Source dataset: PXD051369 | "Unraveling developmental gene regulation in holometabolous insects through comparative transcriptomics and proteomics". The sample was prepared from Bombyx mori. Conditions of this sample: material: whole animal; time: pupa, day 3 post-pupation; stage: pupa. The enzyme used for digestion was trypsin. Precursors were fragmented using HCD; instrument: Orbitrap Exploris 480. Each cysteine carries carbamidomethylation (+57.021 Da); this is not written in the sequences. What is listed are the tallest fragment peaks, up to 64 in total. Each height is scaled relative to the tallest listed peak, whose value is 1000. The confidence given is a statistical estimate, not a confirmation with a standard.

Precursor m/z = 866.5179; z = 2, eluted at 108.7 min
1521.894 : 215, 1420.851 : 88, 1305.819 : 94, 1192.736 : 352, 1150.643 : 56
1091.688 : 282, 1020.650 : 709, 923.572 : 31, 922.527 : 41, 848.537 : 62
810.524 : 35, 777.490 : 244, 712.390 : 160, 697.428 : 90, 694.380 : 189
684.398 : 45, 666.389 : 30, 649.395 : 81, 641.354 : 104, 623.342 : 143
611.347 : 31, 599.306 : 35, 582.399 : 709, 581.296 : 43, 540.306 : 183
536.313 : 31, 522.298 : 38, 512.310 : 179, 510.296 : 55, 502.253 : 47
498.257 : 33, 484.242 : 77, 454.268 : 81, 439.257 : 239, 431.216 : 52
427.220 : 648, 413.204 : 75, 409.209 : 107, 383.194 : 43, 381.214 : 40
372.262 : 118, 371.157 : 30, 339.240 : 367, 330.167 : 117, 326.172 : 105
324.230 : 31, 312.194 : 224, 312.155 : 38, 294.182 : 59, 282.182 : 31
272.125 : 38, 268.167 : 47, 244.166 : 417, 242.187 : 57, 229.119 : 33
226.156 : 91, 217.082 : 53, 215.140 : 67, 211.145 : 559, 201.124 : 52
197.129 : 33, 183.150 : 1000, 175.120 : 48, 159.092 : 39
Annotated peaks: 244.17 is y2, 372.26 is y3, 582.40 is y5, 697.43 is y6, 1020.65 is y9, 1091.69 is y10, 1192.74 is y11, 1305.82 is y12, 1420.85 is y13, 1521.89 is y14, 211.15 is b2, 312.19 is b3, 427.22 is b4, 540.31 is b5, 641.35 is b6, 712.39 is b7, 922.53 is b9, 1150.64 is b11, 226.16 is y2-H2O, 294.18 is b3-H2O, 409.21 is b4-H2O, 522.30 is b5-H2O, 623.34 is b6-H2O, 694.38 is b7-H2O, 183.15 is a2, 512.31 is a5, 684.40 is a7, 197.13 is IT-H2O internal, 201.12 is DL-CO internal, 215.14 is IT internal, 217.08 is TD internal, 229.12 is DL internal, 242.19 is LK internal, 282.18 is APL internal, 312.16 is ITD-H2O internal, 324.23 is PLI internal, 326.17 is IDP internal, 330.17 is ITD internal, 339.24 is PLK internal, 431.22 is TDLT internal, 439.26 is PLID internal, 454.27 is DPLK internal, 536.31 is PLIDP internal, 649.40 is PLIDPL internal
Best candidate: PITDLTAPLIDPLKPK
Chance of being right: 0.99
Elemental formula: C81H138N18O23; Calculated mass: 1731.0182 Da; Intensity explained: 89%; Backbone bonds with an ion: 11 of 15; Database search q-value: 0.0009; Protein: Myofilin variant B (778476, C3UZ73)